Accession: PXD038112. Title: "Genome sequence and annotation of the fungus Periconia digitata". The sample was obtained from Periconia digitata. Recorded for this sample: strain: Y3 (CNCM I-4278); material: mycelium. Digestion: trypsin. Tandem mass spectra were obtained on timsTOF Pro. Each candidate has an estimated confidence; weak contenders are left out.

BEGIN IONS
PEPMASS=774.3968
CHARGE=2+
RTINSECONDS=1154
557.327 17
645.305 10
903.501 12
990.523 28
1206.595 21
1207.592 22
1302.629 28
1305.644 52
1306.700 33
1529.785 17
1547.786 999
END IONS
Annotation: {"557.327": "y5", "645.305": "b6", "903.501": "y8", "990.523": "y9", "1206.595": "y11", "1207.592": "y11 isotope", "1302.629": "b12", "1547.786": "parent"}
Shortlist:
1. LEVSESSMKPVDVK (prob. 0.90)
Formula: C66H114N16O24S | Theoretical neutral mass: 1546.7913 Da | Bond coverage: 5 of 13 | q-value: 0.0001 | Species: Periconia digitata | Residues whose order the peaks leave open: L1-V3, S4-E5, S7-K9, P10-D12, V13-K14